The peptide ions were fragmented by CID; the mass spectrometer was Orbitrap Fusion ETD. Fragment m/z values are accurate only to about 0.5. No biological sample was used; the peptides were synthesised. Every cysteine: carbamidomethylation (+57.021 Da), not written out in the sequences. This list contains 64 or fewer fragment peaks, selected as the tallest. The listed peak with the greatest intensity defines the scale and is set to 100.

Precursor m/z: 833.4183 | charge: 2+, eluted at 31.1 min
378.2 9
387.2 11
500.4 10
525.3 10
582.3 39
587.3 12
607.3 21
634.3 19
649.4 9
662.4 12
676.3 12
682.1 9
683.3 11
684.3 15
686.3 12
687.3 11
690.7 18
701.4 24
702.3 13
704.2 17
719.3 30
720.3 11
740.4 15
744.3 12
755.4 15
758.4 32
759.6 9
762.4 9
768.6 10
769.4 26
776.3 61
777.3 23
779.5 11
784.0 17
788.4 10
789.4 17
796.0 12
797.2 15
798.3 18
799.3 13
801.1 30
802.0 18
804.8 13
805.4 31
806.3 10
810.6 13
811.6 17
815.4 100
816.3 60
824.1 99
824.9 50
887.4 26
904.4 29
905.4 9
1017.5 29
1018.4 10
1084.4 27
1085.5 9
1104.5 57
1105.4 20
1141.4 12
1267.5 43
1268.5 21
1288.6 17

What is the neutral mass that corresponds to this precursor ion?
Subtract 1.00728 from the m/z and multiply the result by 2: 1664.822 Da.

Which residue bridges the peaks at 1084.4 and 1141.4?
The spacing of 57.0 matches glycine (G), whose residue mass is 57.0.

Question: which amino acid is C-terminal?
K, that is, lysine.

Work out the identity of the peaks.
y4: 378.2
y5: 525.3
y6: 582.3
y12++: 634.3
b6: 649.4
y7: 719.3
y7 M+1: 720.3
b7-H2O: 744.3
y14++: 755.4
b7: 762.4
y8: 776.3
y8 M+1: 777.3
y15++: 784.0
precursor-H2O++: 824.1
y9: 904.4
y9 M+1: 905.4
y10: 1017.5
y10 M+1: 1018.4
b10: 1084.4
b10 M+1: 1085.5
y11: 1104.5
y11 M+1: 1105.4
b11: 1141.4
y12: 1267.5
y12 M+1: 1268.5
b12: 1288.6

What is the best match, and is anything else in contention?
VGEIYSLQGHGFGSSK
Probability correct: 99%